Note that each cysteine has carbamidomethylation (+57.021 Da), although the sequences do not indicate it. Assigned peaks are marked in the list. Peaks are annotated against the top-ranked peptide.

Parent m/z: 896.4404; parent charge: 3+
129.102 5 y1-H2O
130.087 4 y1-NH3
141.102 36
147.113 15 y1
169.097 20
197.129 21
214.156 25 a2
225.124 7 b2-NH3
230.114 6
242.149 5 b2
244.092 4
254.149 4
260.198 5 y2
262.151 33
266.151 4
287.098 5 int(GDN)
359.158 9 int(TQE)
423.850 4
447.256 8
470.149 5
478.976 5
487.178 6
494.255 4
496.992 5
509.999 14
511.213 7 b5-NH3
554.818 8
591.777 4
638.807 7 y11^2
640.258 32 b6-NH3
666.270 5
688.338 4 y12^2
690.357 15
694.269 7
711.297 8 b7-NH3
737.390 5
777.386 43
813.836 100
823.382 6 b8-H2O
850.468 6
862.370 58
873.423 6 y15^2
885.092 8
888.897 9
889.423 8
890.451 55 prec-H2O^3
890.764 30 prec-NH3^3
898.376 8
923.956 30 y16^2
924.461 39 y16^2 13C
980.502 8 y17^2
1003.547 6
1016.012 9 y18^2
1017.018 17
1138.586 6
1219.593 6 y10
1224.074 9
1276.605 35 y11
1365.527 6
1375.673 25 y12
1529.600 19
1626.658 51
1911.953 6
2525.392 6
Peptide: QLGDNEAITQEIVGCAHLEN[Deamidated]YALK
Assignment confidence: fairly high
Mods: deamidation on N20 | Mass error: +3.2 ppm | From protein: Vacuolar protein sorting-associated protein VTA1 homolog (VTA1, Q9NP79) | Order not shown by the fragments: Q1-L2, G3-E6, Q10-I12, C15-A22

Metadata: The sample originates from Homo sapiens. Digestion enzyme: trypsin. Which fragmentation method? HCD.